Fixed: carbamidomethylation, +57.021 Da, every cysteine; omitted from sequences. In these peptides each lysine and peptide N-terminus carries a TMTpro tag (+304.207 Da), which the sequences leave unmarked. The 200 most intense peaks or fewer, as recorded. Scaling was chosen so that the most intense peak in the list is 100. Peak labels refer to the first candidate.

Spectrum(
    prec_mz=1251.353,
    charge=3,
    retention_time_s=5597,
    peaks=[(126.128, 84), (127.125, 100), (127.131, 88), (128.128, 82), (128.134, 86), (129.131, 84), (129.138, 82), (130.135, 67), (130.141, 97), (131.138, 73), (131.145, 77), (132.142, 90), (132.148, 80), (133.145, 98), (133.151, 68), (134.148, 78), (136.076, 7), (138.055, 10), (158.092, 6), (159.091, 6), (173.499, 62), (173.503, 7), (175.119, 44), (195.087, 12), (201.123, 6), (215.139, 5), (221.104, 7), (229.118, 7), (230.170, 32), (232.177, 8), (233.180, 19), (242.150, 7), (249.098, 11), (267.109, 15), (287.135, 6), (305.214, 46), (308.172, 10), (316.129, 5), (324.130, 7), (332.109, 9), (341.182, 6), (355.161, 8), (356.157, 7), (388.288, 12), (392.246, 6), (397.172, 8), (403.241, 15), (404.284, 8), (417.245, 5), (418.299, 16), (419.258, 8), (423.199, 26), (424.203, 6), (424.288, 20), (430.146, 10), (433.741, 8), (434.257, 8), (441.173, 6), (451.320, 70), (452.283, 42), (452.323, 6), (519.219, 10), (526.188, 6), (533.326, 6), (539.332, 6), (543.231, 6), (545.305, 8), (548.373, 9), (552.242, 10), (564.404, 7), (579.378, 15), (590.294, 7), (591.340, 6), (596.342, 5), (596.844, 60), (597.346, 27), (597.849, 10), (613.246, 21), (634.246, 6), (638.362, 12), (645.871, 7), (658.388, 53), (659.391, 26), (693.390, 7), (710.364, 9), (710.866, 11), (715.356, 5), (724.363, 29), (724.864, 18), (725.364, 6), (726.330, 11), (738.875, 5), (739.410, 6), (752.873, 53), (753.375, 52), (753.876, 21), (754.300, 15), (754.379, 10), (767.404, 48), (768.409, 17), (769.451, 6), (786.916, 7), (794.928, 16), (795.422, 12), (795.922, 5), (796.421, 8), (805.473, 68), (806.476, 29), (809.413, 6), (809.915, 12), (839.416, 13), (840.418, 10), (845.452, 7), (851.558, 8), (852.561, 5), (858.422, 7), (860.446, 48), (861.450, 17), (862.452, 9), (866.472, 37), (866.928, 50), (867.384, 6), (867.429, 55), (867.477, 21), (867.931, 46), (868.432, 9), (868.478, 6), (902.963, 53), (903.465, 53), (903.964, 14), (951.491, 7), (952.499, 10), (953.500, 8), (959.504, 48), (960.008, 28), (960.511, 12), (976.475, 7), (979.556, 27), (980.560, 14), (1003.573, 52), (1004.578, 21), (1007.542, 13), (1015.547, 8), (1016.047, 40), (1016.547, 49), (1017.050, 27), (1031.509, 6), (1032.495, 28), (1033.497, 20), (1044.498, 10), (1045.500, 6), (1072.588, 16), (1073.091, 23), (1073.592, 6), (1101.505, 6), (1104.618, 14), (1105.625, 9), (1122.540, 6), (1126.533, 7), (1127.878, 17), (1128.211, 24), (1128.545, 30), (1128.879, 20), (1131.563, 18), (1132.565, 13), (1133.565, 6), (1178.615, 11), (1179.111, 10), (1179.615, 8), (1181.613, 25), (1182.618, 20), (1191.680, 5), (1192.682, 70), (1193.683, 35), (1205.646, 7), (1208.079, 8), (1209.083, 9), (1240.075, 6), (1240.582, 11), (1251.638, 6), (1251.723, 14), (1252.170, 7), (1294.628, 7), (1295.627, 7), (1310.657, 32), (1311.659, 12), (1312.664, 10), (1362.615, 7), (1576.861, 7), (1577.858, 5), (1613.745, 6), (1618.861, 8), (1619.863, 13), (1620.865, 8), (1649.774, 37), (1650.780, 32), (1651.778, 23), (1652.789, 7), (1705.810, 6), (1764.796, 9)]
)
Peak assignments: y1 +K 451.320, y2 +Q 579.378, y4 +PE 805.473, y4 2+ 403.241, y6 +PT 1003.573, y7 +T 1104.618, b1 +N 419.258, b2 +K 851.558, b4 2+ +PE 539.332, b5 +D 1192.682, b5 2+ 596.844, b9 2+ 794.928, b10 2+ +T 845.452, b11 2+ +D 902.963, b12 2+ +I 959.504, b13 2+ +L 1016.047, b14 2+ +I 1072.588, b13-NH3 2+ 1007.542, internal DTD 332.109, internal PEQ 355.161, internal DPPS 397.172, internal PPSDTD 613.246, Imm-Y 136.076, tag ion 305.214, reporter 126.128, reporter 127.125, reporter 127.131, reporter 128.128, reporter 128.134, reporter 129.131, reporter 129.138, reporter 130.135, reporter 130.141, reporter 131.138, reporter 131.145, reporter 132.142, reporter 132.148, reporter 133.145, reporter 133.151, reporter 134.148, y1 isotope 452.323, b5 2+ isotope 597.346, b5 2+ 2nd isotope 597.849, y4 isotope 806.476, b2 isotope 852.561, b11 2+ isotope 903.465, b11 2+ 2nd isotope 903.964, b12 2+ isotope 960.008, b12 2+ 2nd isotope 960.511, y6 isotope 1004.578, b13 2+ isotope 1016.547, b13 2+ 2nd isotope 1017.050, b14 2+ isotope 1073.091, b14 2+ 2nd isotope 1073.592, y7 isotope 1105.625, b5 isotope 1193.683
Peptide candidates:
#1 NKPEDPPSDTDILIVYELTPTPEQK, probability 99%
Mods: only the fixed ones
Chemical formula: C150[13C]21H274N32[15N]6O54
Calculated monoisotopic mass: 3751.0389 Da
Matched intensity: 54%
Cleavages seen: 15 of 24
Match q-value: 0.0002
Source protein: E3 SUMO-protein ligase RanBP2 (Ranbp2, A0A8I5YC36)
Location: 2519-2543
Protein's organism: Rattus norvegicus
Neutral mass: 3751.037 Da

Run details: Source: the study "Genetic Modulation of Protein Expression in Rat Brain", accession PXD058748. The sample was prepared from Rattus norvegicus. Recorded for this sample: material: whole brain. Proteins were subjected to digestion with trypsin. The peptide ions were fragmented by HCD; the mass spectrometer was Orbitrap Fusion.